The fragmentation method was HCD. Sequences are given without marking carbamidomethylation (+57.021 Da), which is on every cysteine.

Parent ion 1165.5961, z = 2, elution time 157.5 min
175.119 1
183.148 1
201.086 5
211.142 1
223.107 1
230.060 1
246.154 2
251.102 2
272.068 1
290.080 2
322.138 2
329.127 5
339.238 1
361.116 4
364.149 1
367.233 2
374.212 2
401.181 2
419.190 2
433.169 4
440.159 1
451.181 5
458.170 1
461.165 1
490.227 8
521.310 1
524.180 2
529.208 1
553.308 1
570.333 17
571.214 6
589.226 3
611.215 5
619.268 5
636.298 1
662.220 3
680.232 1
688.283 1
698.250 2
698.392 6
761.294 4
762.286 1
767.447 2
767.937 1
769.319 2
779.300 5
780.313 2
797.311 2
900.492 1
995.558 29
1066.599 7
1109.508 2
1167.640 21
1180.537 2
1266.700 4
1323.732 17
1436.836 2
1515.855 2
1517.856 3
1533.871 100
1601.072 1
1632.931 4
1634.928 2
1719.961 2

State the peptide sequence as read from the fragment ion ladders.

The precursor is at m/z 1165.5961, its charge is 2+, and its neutral mass is 2329.178 Da.

y fragments, read from the C-terminus, starting with one water and one proton (19.018):
y1 175.119: +156.101 = R
y2 246.154: +71.035 = A
y3 374.212: +128.058 = Q
y5 570.333: +196.121 = a mass that would fit P + V
y6 698.392: +128.059 = Q
y? 995.558: +297.166 = a gap that this step does not resolve
y? 1066.599: +71.041 = A
y? 1167.640: +101.041 = T
y? 1266.700: +99.060 = V
y? 1323.732: +57.032 = G
y? 1436.836: +113.104 = L/I
y? 1533.871: +97.035 = P
y? 1632.931: +99.060 = V
y? 1719.961: +87.030 = S
Subtracting the last y ion from MH+: 610.22 = a gap that this step does not resolve

b ladder (N-terminus first), start = proton (1.007):
b2 251.102: +250.095 = a mass that would fit S + Y
b3 322.138: +71.036 = A
b4 451.181: +129.043 = E
b5 611.215: +160.034 = C(+57.02)
b6 698.250: +87.035 = S
b7 797.311: +99.061 = V

Partial sequence: (250.095 Da)AECSVPLGVTA(297.166 Da)Q(196.121 Da)QAR. Mass does not tell L from I, so L stands for either.

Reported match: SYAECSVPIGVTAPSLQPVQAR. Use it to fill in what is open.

250.095 = SY (calculated 250.095)
297.166 = PSL (calculated 297.169)
196.121 = PV (calculated 196.121)
Its calculated mass is 2329.174 Da, and the precursor gives 2329.178.

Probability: 99%
Peak identities:
- 175.119: y1
- 246.154: y2
- 374.212: y3
- 570.333: y5
- 698.392: y6
- 995.558: y9
- 1066.599: y10
- 1167.640: y11
- 1266.700: y12
- 1323.732: y13
- 1436.836: y14
- 1533.871: y15
- 767.447: y15 2+
- 1632.931: y16
- 1719.961: y17
- 251.102: b2
- 322.138: b3
- 451.181: b4
- 611.215: b5
- 698.250: b6
- 797.311: b7
- 553.308: y5-NH3
- 1515.855: y15-H2O
- 433.169: b4-H2O
- 680.232: b6-H2O
- 779.300: b7-H2O
- 223.107: a2
- 769.319: a7
- 183.148: PI-CO internal
- 201.086: AE internal
- 211.142: PI internal
- 272.068: EC-H2O internal
- 290.080: EC internal
- 361.116: AEC internal
- 364.149: YAE internal
- 367.233: VPIG internal
- 524.180: YAEC internal